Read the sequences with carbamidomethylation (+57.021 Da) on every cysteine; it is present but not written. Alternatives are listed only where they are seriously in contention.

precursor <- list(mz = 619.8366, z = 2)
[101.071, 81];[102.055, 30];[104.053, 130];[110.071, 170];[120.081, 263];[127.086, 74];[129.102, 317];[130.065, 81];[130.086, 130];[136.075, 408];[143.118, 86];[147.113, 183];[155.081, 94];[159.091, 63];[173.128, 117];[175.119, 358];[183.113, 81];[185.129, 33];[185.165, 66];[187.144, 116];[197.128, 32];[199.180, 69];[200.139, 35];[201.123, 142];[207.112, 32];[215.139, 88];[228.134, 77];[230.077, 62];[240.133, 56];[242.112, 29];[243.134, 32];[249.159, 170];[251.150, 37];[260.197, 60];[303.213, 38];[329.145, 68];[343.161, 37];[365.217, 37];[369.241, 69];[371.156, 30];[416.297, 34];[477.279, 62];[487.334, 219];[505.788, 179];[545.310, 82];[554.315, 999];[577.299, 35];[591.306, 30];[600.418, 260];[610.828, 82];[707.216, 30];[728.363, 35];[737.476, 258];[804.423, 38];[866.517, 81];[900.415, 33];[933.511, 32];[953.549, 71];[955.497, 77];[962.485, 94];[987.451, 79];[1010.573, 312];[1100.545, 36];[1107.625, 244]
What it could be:
  MPGSEHLALKR (prob. 0.99)
Modifications: none
Elemental formula: C53H91N17O15S
Error: -1.2 ppm
Cleavages seen: 10 of 10
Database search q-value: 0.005
Termini: one end was not made by the enzyme
Order taken from the database: none
Fragment annotation: 102.055 (immonium E); 104.053 (immonium M); 110.071 (immonium H); 127.086 (internal-PG-28); 155.081 (internal-PG); 175.119 (y1); 185.129 (internal-LA); 242.112 (internal-PGS); 251.150 (internal-HL); 303.213 (y2); 369.241 (y6^2+); 371.156 (internal-PGSE); 416.297 (y3); 477.279 (y8^2+); 487.334 (y4); 505.788 (y9^2+); 545.310 (y10-18^2+); 554.315 (y10^2+); 600.418 (y5); 610.828 (precursor-18^2+); 737.476 (y6); 866.517 (y7); 953.549 (y8); 1010.573 (y9); 1107.625 (y10)

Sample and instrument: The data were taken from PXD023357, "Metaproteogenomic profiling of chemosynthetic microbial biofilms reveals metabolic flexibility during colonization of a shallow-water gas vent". The sample: organism: microbial mat metagenome (Epsilon- and Gammaproteobacteria); material: filamentous microbial biofilm; setting: shallow-water marine gas vent, about 3 m depth; extract: total protein, Laemmli buffer and urea, in-gel trypsin digest; method: label-free nanoLC-MS/MS, C18, Q Exactive HF, data-dependent acquisition. Digestion was done with trypsin.